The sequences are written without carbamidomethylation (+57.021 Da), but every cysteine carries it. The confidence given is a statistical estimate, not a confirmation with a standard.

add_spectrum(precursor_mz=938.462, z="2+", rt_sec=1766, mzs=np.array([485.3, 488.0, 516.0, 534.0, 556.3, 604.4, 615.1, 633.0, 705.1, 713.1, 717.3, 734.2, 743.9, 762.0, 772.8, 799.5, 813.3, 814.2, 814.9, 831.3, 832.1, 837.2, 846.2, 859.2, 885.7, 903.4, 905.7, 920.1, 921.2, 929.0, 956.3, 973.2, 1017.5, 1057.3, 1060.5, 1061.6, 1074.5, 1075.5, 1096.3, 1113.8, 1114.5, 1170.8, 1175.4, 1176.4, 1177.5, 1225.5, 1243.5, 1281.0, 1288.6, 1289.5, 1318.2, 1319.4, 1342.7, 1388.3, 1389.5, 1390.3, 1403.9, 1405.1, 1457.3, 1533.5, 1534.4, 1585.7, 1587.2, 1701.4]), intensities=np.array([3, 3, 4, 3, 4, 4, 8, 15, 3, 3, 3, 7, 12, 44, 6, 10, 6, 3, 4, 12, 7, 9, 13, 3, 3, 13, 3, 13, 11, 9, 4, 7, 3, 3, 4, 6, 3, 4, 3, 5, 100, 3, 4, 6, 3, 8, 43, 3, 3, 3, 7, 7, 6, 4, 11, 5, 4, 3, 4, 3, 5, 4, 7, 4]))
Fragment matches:
705.1  y6
903.4  y8 +PT
1017.5  y9 +N
1114.5  y10 +P
1243.5  y11 +E
1342.7  y12 +V
772.8  y14++ +SD
846.2  y15++ +F
534.0  b5
633.0  b6 +V
762.0  b7 +E
859.2  b8 +P
973.2  b9 +N
1096.3  y10-H2O
1225.5  y11-H2O
837.2  y15-H2O++
516.0  b5-H2O
615.1  b6-H2O
956.3  b9-NH3
734.2  a7
831.3  a8
929.0  parent-H2O++
Candidates, best first:
1. AIFSDVEPNPTTDTVNR [99%]
Modifications: none
Elemental formula: C80H126N22O30
Share of listed intensity explained: 61%
Backbone bonds with an ion: 8 of 16
Protein match: Aldehyde-alcohol dehydrogenase (C8U37_1337, A0A2T5I843)
Position in protein: 520-536
Taxon: Trichococcus patagoniensis
Observed mass: 1874.909 Da
Cleavage: one end was not made by the enzyme
Order not fixed by the main ion series: A1-I2, S4-D5, P10-T11, T12-R17

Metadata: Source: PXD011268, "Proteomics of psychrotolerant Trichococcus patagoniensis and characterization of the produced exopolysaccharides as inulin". The biological source of the sample is Trichococcus patagoniensis. Sample details: strain: DSM 18806T; material: cells; treatment: growth at 30 °C; extract: French press lysate, in-gel tryptic digest; fraction: gel slice a. Protein digestion was performed with trypsin. The spectra come from LTQ Orbitrap, and fragmentation was by CID. Expect fragment mass errors of up to 0.5 m/z.